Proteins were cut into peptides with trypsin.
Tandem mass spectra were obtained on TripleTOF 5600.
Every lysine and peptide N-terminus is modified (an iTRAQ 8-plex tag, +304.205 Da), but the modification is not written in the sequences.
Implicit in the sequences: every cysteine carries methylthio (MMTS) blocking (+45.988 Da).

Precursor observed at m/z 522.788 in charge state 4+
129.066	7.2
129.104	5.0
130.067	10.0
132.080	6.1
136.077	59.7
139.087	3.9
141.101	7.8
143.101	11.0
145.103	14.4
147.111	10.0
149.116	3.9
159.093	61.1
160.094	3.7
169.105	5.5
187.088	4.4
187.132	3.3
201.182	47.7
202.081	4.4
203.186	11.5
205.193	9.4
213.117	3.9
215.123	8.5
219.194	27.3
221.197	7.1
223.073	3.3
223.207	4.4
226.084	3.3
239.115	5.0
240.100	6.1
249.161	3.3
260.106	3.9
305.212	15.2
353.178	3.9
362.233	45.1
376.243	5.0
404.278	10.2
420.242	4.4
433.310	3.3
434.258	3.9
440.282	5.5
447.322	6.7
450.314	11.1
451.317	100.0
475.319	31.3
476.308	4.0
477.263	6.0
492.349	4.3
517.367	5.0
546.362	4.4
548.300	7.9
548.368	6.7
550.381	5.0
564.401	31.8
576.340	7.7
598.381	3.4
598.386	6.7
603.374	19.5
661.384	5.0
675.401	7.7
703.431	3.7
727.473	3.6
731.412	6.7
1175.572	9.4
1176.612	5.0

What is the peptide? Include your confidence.
GLQQQNSDWYLK
Conf.: 99%

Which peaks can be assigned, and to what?
136.077 -> imm. Y; 159.093 -> imm. W; 202.081 -> internal NS; 305.212 -> intact tag; 362.233 -> b1; 433.310 -> y1-18; 447.322 -> a2; 451.317 -> y1; 475.319 -> b2; 564.401 -> y2; 603.374 -> b3

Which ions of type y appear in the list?
y1 and y2.